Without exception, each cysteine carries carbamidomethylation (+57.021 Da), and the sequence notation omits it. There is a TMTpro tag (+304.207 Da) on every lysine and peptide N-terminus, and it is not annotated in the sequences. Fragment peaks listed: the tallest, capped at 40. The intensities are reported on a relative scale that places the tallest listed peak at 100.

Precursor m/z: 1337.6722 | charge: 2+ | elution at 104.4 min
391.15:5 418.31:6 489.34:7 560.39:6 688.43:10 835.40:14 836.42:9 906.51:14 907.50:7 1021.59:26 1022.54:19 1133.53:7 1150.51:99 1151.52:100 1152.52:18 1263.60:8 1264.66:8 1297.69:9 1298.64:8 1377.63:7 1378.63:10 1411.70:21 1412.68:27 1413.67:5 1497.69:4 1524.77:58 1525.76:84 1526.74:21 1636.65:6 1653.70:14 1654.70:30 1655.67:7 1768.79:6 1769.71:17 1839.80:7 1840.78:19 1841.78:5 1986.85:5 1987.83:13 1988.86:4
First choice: LAAQFADEFNIPFASLEDSER
Match confidence: near certain
Other candidates: none
Molecular formula: C114[13C]7H181N27[15N]2O39
Matched intensity: 48%
Bonds covered: 11 of 20
Species: Streptomyces formicae
Order taken from the database: E8-F9, P12-D18, S19-R21
Peak identities: 1150.51 is y10, 1524.77 is y13 or b11, 1021.59 is b7, 1411.70 is b10, 1022.54 is b7 isotope, 1653.70 is y14, 835.40 is y7 or b5, 906.51 is b6, 688.43 is b4, 1297.69 is b9, 1298.64 is b9 isotope, 1263.60 is y11, 907.50 is b6 isotope, 1377.63 is y12, 489.34 is b2, 1839.80 is y16, 1636.65 is y14-NH3, 1768.79 is y15, 418.31 is b1, 560.39 is b3, 391.15 is y3, 1986.85 is y17

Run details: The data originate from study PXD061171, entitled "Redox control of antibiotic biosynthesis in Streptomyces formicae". The biological source of the sample is Streptomyces formicae. Sample conditions: material: whole-cell biomass; medium: SFM agar; time: 5 days growth. Peptides were generated by digestion with trypsin. MS instrument: Orbitrap Eclipse | fragmentation: CID. Fragments were measured at unit resolution, so match them within 0.5 m/z.